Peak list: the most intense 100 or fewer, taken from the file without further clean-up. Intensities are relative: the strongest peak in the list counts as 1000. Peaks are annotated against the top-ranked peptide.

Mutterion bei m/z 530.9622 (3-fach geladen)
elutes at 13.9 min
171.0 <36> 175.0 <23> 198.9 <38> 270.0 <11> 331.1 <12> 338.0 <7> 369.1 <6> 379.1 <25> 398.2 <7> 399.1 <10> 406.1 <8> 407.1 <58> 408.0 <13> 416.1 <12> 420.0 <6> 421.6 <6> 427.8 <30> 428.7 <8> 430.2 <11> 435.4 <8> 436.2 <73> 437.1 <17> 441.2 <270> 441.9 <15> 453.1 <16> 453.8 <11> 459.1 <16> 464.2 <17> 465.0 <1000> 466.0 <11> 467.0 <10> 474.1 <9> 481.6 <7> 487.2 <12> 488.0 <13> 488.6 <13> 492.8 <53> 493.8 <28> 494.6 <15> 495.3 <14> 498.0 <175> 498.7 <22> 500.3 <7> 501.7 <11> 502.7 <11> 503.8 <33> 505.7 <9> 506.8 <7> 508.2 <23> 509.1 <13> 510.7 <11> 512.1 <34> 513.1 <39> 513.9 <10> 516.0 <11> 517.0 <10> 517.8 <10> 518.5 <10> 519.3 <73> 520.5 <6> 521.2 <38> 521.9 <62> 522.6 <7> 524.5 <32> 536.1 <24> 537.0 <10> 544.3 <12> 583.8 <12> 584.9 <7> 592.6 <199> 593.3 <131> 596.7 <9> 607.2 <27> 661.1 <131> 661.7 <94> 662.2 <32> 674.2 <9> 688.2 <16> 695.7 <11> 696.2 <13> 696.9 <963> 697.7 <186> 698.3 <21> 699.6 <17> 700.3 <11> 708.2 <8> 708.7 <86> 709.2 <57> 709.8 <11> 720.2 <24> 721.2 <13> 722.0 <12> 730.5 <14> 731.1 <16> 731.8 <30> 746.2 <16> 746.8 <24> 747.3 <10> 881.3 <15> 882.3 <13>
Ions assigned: 407.1 b_4+, 408.0 b_4+ isotope, 436.2 y_7++, 441.2 y_11+++, 465.0 y_12+++, 492.8 y_8++, 498.0 y_13+++, 592.6 y_10++, 607.2 b_6+, 661.1 y_11++, 696.9 y_12++, 708.7 b_13++, 720.2 b_7+, 721.2 b_7+ isotope
Proposed peptides: {"VVAHEALPNRVTER": "99%"}
PTMs: none | Calculated mass: 1589.8638 Da | Intensity explained: 63% | Bond coverage: 7 of 13 | Cleavage: one end was not made by the enzyme | Residues whose order the peaks leave open: E5-A6, P8-E13

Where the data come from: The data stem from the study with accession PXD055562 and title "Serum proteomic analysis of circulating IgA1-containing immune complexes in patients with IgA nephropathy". Sample source (organism): Homo sapiens. The study asks which serum proteins travel with IgA1 in circulating immune complexes in IgA nephropathy. Serum IgA1 from patients and healthy controls was purified and separated by size exclusion chromatography into three molecular forms: immune complexes, polymeric IgA1 and monomeric IgA1. Each form was proteolytically digested and its proteome profiled by LC-MS. Digestion enzyme: trypsin. The instrument was LTQ Orbitrap Velos. Expect fragment mass errors of up to 0.5 m/z.